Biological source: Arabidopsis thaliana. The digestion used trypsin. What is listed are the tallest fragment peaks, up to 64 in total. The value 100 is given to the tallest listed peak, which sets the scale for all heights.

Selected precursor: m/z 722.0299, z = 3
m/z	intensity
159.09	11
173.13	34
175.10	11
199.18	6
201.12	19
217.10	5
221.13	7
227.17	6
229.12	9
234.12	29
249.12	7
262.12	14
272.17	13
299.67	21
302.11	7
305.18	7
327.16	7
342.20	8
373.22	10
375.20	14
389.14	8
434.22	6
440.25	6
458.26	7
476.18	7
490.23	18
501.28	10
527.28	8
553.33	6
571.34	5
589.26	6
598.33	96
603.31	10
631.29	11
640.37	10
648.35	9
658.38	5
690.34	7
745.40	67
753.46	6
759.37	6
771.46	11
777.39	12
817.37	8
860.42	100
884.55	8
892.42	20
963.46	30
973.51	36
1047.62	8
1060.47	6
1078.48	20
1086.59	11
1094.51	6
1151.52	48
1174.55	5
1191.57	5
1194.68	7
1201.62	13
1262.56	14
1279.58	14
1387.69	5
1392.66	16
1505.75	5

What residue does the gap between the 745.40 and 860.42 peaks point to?
It works out to 115.02, which fits aspartate (D) (residue mass 115.03).

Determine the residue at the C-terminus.
R = arginine.

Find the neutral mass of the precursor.
2163.068 Da, obtained as 3 × (m/z − 1.00728).

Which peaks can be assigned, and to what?
y2 +PR	272.17
y3 +T	373.22
y4 +Q	501.28
y5 +P	598.33
y5 2+	299.67
y6 +F	745.40
y7 +D	860.42
y8 +L	973.51
y9 +L	1086.59
y10 +D	1201.62
y11 +W	1387.69
b2 +NF	262.12
b3 +L	375.20
b4 +D	490.23
b5 +L	603.31
b6 +S	690.34
b8 +SW	963.46
b9 +D	1078.48
b10 +L	1191.57
b7-H2O	759.37
b9-H2O	1060.47
b10-NH3	1174.55
a2	234.12
LS-CO internal	173.13
LL-CO internal	199.18
LS internal	201.12
LL internal	227.17
LD internal	229.12
WD internal	302.11
PQT internal	327.16
LDL internal	342.20
SWD internal	389.14
SSWD internal	476.18
imm W	159.09

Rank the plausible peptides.
NFLDLSSWDLLDFPQTPR
Probability: 99%

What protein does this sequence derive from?
Probable alpha,alpha-trehalose-phosphate synthase [UDP-forming] 8 (TPS8, Q0WUI9), residues 8 to 25 (other genes whose proteins hold it: 3).